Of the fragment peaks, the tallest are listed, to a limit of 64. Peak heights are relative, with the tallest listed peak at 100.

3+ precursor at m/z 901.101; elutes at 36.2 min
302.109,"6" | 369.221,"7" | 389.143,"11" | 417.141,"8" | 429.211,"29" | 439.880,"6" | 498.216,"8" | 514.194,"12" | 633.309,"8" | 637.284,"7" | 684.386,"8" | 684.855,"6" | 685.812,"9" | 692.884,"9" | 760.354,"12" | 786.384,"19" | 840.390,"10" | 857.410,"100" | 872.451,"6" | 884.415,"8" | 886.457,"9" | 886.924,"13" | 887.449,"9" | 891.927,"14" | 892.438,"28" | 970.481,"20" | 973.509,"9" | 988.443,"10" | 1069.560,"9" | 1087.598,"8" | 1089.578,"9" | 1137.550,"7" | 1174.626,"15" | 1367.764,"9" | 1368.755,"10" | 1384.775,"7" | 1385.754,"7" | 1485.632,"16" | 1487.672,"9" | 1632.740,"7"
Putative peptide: IGLVDTNC[Carbamidomethyl]DPDGIDFVIPGNDDAIR [90%]
Chemical formula: C115H181N31O42S
Calculated monoisotopic mass: 2700.2701 Da
Taxon: Myxococcus xanthus
Measured neutral mass: 2700.281 Da
Peptide ends: one end was not made by the enzyme
Identified fragments:
302.109,"6" "unknown" | 369.221,"7" "unknown" | 389.143,"11" "unknown" | 417.141,"8" "unknown" | 429.211,"29" "y8(2+)" | 439.880,"6" "unknown" | 498.216,"8" "internal-PDGID" | 514.194,"12" "unknown" | 633.309,"8" "unknown" | 637.284,"7" "unknown" | 684.386,"8" "unknown" | 684.855,"6" "unknown" | 685.812,"9" "unknown" | 692.884,"9" "unknown" | 760.354,"12" "y7" | 786.384,"19" "unknown" | 840.390,"10" "y8-NH3" | 857.410,"100" "y8" | 872.451,"6" "unknown" | 884.415,"8" "unknown" | 886.457,"9" "unknown" | 886.924,"13" "unknown" | 887.449,"9" "unknown" | 891.927,"14" "unknown" | 892.438,"28" "unknown" | 970.481,"20" "y9" | 973.509,"9" "unknown" | 988.443,"10" "b9" | 1069.560,"9" "y10" | 1087.598,"8" "unknown" | 1089.578,"9" "unknown" | 1137.550,"7" "unknown" | 1174.626,"15" "unknown" | 1367.764,"9" "unknown" | 1368.755,"10" "unknown" | 1384.775,"7" "unknown" | 1385.754,"7" "unknown" | 1485.632,"16" "b14" | 1487.672,"9" "unknown" | 1632.740,"7" "b15"

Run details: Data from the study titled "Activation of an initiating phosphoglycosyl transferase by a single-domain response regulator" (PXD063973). Taxonomy: Myxococcus xanthus DK 1622. The sample: strain: DK1622 background; material: cells. Cleaved with trypsin. How were the spectra acquired? On Orbitrap Exploris 480, using HCD.